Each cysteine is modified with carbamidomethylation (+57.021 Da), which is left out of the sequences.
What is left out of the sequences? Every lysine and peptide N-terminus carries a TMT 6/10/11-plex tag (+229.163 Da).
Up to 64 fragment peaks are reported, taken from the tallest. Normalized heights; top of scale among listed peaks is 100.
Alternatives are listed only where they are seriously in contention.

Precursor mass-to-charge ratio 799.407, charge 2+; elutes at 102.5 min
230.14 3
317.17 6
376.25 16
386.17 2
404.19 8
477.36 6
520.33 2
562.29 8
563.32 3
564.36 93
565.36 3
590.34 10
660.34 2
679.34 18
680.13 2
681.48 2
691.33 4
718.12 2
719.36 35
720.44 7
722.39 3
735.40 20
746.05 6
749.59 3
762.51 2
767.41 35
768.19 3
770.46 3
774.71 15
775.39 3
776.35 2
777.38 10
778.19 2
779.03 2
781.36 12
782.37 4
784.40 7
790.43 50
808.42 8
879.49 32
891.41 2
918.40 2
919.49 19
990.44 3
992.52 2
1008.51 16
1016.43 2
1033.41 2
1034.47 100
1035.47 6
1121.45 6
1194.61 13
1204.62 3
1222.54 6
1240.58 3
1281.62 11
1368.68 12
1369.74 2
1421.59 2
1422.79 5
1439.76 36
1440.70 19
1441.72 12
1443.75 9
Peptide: SSWEAEDSTK (confidence 99%)
PTMs: only the fixed ones
Matched intensity: 59%
Backbone bonds with an ion: 9 of 9
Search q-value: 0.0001
Measured neutral mass: 1596.799 Da
Specificity: one end was not made by the enzyme
Order not fixed by the main ion series: none
Ion assignments: b7 at 1034.47, y3 at 564.36, b4 at 719.36, y6 at 879.49, b6 at 919.49, y4 at 679.34, y1 or a2 at 376.25, y7 at 1008.51, y8 at 1194.61, y9 at 1281.62, b3 at 590.34, b2 at 404.19, a3 at 562.29, y5 at 808.42, b4 M+1 at 720.44, b8 at 1121.45, b1 at 317.17, b9 at 1222.54, y2 at 477.36, b7 M+1 at 1035.47, a4 at 691.33, y7-H2O at 990.44, b9-H2O at 1204.62, y3 M+1 at 565.36, b7-H2O at 1016.43, a6 at 891.41, b2-H2O at 386.17

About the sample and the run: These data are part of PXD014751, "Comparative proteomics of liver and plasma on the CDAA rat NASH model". Sample source (organism): Rattus norvegicus. Conditions of this sample: strain: Han Wistar (RjHan:WI); time: 12 weeks on diet; diet: CDAA and CSAA animals mixed in one TMT plex. Digested with trypsin. Fragment spectra were generated by CID and measured on Orbitrap Fusion Lumos. Fragments were measured at unit resolution, so match them within 0.5 m/z.